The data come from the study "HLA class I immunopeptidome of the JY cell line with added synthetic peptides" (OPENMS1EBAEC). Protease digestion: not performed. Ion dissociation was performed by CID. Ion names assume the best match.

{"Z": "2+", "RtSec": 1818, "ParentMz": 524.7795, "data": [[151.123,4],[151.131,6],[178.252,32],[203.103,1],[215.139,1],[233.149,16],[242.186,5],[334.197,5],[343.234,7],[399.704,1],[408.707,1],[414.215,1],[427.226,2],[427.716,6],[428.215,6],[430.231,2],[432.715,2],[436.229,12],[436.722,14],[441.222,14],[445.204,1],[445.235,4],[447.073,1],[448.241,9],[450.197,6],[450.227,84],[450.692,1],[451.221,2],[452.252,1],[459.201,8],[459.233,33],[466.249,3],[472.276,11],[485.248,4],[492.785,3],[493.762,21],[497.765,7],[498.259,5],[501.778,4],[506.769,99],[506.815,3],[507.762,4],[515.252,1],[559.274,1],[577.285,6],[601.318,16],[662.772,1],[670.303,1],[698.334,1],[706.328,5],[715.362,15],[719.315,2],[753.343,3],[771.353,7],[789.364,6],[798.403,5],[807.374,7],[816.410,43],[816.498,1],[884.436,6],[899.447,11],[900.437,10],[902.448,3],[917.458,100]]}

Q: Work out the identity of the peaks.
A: 233.149: y2 +TL, 334.197: y3 +T, 448.241: y4 +N, 577.285: y5 +E, 706.328: y6 +E, 807.374: y7 +T, 242.186: b2 +KL, 343.234: b3 +T, 472.276: b4 +E, 601.318: b5 +E, 715.362: b6 +N, 816.410: b7 +T, 408.707: b7^2, 917.458: b8 +T, 459.233: b8^2, 215.139: y2-H2O, 430.231: y4-H2O, 559.274: y5-H2O, 789.364: y7-H2O, 902.448: y8-H2O, 698.334: b6-NH3, 798.403: b7-H2O, 399.704: b7-H2O^2, 899.447: b8-H2O, 900.437: b8-NH3, 450.227: b8-H2O^2, 203.103: internal TT

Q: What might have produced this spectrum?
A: KLTEENTTL [0.99]

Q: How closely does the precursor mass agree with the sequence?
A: The deviation from the calculated m/z of 524.7797 is -0.3 ppm.